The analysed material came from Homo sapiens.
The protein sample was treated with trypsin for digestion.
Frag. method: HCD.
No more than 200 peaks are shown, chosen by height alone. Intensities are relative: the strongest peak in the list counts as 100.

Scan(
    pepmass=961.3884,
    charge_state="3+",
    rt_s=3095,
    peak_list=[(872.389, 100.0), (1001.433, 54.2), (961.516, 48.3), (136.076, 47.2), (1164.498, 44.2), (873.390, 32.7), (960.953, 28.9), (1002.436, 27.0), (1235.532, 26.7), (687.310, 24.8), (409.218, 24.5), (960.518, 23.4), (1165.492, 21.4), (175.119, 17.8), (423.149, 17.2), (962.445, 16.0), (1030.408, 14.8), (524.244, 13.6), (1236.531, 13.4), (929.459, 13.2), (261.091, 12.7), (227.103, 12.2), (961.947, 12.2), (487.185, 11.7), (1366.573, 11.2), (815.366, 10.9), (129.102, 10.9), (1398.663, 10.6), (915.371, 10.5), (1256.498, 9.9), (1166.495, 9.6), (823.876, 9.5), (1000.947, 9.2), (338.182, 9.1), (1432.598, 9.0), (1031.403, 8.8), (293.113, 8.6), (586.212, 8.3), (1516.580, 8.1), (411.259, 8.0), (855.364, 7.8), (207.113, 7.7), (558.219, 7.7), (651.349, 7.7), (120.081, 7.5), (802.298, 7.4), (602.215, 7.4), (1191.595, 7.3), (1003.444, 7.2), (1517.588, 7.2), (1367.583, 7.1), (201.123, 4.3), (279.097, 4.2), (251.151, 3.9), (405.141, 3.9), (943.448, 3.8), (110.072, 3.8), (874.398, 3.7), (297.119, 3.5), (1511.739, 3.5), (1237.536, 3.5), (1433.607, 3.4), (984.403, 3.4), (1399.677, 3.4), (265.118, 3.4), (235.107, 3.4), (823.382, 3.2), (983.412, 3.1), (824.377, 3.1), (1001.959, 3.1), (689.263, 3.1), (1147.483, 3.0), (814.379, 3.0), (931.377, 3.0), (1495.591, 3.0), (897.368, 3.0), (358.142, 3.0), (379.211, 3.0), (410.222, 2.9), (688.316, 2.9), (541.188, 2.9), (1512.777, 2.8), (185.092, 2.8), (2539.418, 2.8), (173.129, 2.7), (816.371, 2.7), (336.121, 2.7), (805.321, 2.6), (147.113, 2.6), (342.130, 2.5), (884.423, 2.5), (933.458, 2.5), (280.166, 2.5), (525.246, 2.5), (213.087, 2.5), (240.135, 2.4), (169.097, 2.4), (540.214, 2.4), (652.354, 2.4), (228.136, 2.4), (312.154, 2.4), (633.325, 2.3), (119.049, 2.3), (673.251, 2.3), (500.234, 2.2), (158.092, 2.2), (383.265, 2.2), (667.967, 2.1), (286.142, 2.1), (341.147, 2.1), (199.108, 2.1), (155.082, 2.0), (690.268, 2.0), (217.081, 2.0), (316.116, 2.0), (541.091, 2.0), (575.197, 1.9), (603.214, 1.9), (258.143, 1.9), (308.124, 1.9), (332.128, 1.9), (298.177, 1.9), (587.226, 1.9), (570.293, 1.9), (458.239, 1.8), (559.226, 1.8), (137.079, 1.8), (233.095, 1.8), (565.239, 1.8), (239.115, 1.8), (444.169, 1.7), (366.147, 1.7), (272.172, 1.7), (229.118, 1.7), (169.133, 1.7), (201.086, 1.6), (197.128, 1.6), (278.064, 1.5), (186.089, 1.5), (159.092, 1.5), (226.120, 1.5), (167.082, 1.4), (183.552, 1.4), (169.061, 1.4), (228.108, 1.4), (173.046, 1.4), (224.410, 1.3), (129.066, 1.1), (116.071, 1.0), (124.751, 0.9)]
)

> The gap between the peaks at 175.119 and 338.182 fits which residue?
Observed 163.063, residue mass 163.063, matched to tyrosine (Y).

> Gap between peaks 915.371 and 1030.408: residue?
The spacing comes out at 115.037. That corresponds to aspartate (D), residue mass 115.027.

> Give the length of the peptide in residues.
Residue count: 24.

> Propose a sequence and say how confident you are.
SGYDYSELDPEMEMAYEGQYDAYR
Reliability: 0.99

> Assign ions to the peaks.
872.389,y7
1001.433,y8
136.076,imm(Y)
1164.498,y9
873.390,y7 M+1
1002.436,y8 M+1
1235.532,y10
687.310,y5
409.218,y3
1165.492,y9 M+1
175.119,y1
423.149,b4
1030.408,b9
524.244,y4
1236.531,y10 M+1
261.091,int EM
227.103,int PE
487.185,int PEME
1366.573,y11
815.366,y6
915.371,b8
1256.498,b11
1166.495,y9 M+2
338.182,y2
1031.403,b9 M+1
293.113,int YE
586.212,b5
1516.580,b13
855.364,y7-NH3
207.113,int AY-CO
558.219,a5
802.298,b7
1003.444,y8 M+2
1517.588,b13 M+1
1367.583,y11 M+1
201.123,int LD-CO
279.097,int YD
405.141,b4-H2O
874.398,y7 M+2
1237.536,y10 M+2
984.403,y16++
265.118,int YE-CO
235.107,int AY
983.412,y8-H2O
689.263,int PEMEMA
1147.483,y9-NH3
897.368,b8-H2O
358.142,int PEM
410.222,y3 M+1
688.316,y5 M+1
185.092,int DP-CO
816.371,y6 M+1
336.121,int GYD
805.321,y13-NH3++
342.130,int DPE
525.246,y4 M+1
213.087,int DP
673.251,b6
158.092,y1-NH3
199.108,int PE-CO
690.268,int PEMEMA M+1
217.081,int SE
308.124,b3
332.128,int EMA
559.226,a5 M+1
137.079,imm(Y) M+1
233.095,int EM-CO
366.147,int MAY
229.118,int LD
186.089,int GQ
228.108,int PE M+1

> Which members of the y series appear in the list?
y1, y2, y3, y4, y5, y6, y7, y8, y9, y10, y11 and y16.

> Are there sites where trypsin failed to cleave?
None.